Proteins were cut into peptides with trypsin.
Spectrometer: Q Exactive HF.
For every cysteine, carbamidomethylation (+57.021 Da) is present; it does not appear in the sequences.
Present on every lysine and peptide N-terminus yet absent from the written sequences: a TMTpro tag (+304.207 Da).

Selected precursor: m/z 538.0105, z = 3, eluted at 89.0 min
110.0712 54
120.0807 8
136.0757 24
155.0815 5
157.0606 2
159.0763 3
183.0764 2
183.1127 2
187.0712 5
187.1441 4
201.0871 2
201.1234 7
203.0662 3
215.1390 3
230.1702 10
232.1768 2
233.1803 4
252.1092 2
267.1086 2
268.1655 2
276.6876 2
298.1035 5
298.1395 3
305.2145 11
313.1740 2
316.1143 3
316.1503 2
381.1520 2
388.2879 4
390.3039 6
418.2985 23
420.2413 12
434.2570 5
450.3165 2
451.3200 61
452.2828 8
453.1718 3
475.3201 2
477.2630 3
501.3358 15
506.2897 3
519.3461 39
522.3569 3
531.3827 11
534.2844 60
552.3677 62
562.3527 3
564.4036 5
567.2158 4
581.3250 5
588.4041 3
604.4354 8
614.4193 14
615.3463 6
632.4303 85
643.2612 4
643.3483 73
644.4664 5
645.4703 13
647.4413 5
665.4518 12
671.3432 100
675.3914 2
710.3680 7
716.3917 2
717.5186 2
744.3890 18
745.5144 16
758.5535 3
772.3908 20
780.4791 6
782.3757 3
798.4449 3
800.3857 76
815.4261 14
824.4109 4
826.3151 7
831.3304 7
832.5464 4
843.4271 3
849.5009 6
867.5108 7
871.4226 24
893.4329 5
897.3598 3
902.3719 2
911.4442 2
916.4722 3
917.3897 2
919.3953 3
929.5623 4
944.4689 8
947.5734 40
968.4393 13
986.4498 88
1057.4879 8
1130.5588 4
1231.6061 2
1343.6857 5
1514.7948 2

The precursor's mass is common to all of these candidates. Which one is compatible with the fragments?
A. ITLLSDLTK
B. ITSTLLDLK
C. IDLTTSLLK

A (ITLLSDLTK).

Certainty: confident, 99%
Explained peaks:
m/z 276.6876: y2^2+
m/z 298.1395: LSD-H2O internal
m/z 305.2145: intact tag
m/z 316.1503: LSD internal
m/z 390.3039: a1
m/z 418.2985: b1
m/z 434.2570: y5^2+
m/z 451.3200: y1
m/z 501.3358: b2-H2O
m/z 519.3461: b2
m/z 552.3677: y2
m/z 604.4354: a3
m/z 614.4193: b3-H2O
m/z 632.4303: b3
m/z 647.4413: y3-H2O
m/z 665.4518: y3
m/z 717.5186: a4
m/z 745.5144: b4
m/z 780.4791: y4
m/z 832.5464: b5
m/z 849.5009: y5-H2O
m/z 867.5108: y5
m/z 929.5623: b6-H2O
m/z 947.5734: b6